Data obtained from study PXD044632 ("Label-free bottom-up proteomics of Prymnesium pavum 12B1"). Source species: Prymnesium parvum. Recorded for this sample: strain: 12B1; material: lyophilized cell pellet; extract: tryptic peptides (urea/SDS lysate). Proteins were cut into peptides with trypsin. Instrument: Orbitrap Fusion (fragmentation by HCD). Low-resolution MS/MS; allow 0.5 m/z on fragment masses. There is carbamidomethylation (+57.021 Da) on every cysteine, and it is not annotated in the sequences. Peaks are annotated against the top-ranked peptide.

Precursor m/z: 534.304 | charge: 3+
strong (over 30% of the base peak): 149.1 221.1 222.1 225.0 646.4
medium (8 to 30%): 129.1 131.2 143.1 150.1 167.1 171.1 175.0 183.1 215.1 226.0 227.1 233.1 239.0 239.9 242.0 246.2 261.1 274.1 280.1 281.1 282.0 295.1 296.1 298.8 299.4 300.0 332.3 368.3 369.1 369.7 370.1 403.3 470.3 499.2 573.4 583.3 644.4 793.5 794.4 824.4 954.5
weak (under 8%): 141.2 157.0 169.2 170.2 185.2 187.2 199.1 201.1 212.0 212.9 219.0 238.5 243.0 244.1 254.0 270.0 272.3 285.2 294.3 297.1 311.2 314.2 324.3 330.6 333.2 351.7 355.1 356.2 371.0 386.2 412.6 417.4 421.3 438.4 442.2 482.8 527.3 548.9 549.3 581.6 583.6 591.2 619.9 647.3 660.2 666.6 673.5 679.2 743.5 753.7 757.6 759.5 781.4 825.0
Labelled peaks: 129.1 (y1-18); 131.2 (y2^2 or b2^2); 233.1 (a2); 261.1 (y2 or b2); 332.3 (y3 or b3); 403.3 (y4 or b4); 470.3 (b10-18^2); 549.3 (y12^2); 573.4 (y6); 583.3 (b6-18); 644.4 (y7); 743.5 (y8); 759.5 (b8)
Potential peptides:
* LFAATPSAVVAAVAANK (0.90)
Formula: C73H121N19O21 | Theoretical neutral mass: 1599.8984 Da | Intensity explained: 12% | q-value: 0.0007 | Source protein: Xanthine dehydrogenase (AB1Y20_008091, A0AB34ITR4) | Location: 957-973 | Organism: Prymnesium parvum | Precursor neutral mass: 1599.890 Da